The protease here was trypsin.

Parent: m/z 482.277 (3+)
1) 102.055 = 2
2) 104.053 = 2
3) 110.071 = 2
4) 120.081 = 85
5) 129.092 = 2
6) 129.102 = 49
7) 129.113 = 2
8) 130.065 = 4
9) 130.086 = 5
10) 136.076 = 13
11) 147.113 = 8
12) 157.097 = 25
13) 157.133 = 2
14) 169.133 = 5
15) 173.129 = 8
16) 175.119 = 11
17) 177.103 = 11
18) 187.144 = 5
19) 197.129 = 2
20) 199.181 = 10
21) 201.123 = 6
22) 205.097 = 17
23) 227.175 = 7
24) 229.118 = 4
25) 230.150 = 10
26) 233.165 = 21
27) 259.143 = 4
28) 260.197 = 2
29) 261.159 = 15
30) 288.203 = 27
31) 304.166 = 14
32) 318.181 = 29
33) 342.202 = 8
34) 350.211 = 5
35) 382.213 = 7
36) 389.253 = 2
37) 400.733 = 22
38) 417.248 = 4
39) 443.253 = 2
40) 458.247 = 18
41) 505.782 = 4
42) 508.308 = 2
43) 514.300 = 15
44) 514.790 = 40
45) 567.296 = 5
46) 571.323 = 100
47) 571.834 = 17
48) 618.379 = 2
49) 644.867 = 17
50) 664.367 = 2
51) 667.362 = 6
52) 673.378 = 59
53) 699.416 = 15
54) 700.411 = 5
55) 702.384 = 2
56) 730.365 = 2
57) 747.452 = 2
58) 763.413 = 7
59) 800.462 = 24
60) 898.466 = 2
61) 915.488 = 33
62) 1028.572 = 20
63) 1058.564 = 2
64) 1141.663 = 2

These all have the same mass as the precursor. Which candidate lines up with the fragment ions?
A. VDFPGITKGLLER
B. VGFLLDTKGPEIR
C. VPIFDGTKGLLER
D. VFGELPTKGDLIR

It's B: VGFLLDTKGPEIR.

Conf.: almost certain, 99%
Matched peaks:
102.055  E immonium
120.081  F immonium
129.102  a2
129.113  R immonium
157.097  b2
175.119  y1
177.103  internal GF-28
199.181  internal LL-28
201.123  internal LD-28
205.097  internal GF
227.175  internal LL
229.118  internal LD
230.150  internal TK
233.165  internal FL-28
261.159  internal FL
288.203  y2
304.166  b3
318.181  internal GFL
342.202  internal LLD
350.211  y6^2
389.253  a4
400.733  y7^2
417.248  b4
443.253  internal LLDT
458.247  y8^2
505.782  b10-18^2
514.300  y4
514.790  b10^2
571.323  y5
644.867  y11^2
664.367  y12-18^2
673.378  y12^2
699.416  y6
800.462  y7
898.466  y8-17
915.488  y8
1028.572  b10
1141.663  y10